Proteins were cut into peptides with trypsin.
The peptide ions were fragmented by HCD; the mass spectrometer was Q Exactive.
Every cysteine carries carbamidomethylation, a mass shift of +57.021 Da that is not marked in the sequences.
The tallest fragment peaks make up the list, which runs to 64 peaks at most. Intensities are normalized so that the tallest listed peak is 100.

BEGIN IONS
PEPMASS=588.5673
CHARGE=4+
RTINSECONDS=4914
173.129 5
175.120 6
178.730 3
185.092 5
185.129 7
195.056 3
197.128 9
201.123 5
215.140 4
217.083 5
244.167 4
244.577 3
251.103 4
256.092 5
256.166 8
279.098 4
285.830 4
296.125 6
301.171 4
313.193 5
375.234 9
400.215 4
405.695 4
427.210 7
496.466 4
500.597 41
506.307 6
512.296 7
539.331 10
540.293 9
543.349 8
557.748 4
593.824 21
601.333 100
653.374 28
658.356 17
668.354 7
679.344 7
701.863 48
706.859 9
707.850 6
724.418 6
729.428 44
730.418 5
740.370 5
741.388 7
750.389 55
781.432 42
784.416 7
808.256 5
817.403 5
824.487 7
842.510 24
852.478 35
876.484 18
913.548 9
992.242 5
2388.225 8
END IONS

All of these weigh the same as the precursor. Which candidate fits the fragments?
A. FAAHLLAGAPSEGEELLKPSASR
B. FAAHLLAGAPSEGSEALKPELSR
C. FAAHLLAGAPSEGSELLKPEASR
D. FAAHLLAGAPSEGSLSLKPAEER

The answer is B.

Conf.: very strong, 99%
Identified fragments:
173.129,LS-CO internal
175.120,y1+
185.092,PS internal
185.129,LA internal
201.123,LS internal
217.083,SE internal
301.171,y5++
375.234,y3+
427.210,b4+
500.597,y14+++
512.296,a5+
540.293,b5+
593.824,y11++
601.333,y5+
653.374,b6+
658.356,y12++
701.863,y13++
724.418,b7+
729.428,y6+
741.388,y14-H2O++
750.389,y14++
781.432,b8+
784.416,parent+++
824.487,y7-H2O+
842.510,y7+
852.478,b9+
913.548,y8+